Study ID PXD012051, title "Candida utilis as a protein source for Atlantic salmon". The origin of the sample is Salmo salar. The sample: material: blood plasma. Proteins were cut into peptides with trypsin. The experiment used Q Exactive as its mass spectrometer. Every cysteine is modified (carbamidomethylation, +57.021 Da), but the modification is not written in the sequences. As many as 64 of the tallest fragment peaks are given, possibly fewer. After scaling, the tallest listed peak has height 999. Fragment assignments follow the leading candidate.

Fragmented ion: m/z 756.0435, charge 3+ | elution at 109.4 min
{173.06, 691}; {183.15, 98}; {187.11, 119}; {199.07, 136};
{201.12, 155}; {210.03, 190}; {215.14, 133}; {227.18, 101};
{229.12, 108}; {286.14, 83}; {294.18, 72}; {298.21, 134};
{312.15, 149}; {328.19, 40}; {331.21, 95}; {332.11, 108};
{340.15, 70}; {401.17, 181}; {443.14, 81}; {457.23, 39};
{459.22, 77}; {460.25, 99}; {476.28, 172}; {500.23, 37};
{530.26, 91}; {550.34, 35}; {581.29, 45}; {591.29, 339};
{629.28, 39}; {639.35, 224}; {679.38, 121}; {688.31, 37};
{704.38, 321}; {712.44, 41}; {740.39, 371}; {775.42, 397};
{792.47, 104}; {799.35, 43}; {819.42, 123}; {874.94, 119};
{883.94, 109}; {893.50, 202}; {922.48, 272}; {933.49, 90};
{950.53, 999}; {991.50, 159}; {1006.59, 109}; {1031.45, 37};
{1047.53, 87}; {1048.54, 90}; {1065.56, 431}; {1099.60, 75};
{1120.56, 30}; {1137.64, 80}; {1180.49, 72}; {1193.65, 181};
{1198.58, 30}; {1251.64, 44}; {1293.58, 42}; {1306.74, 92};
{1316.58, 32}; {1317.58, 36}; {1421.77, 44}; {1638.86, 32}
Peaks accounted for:
  173.06 b1
  201.12 internal SI
  215.14 internal LT
  229.12 internal ID
  286.14 b2
  328.19 internal IDV
  332.11 internal SED
  401.17 b3
  457.23 internal IDVE
  476.28 y4
  500.23 b4
  629.28 b5
  639.35 y5
  740.39 y6
  819.42 y14^2
  874.94 y15-18^2
  883.94 y15^2
  950.53 y8
  1047.53 y18^2
  1048.54 y9-17
  1065.56 y9
  1193.65 y10
  1306.74 y11
  1316.58 b11
  1317.58 b11 M+1
  1421.77 y12
Leading candidate: (carb)-EIDVESEDLKDPLTYSITR [highly likely, 90%]
Molecular formula: C97H156N24O38
Backbone bonds with an ion: 13 of 18
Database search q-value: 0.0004
Protein match: Kininogen (LOC106584303, A0A1S3PBB7)
Observed mass: 2265.109 Da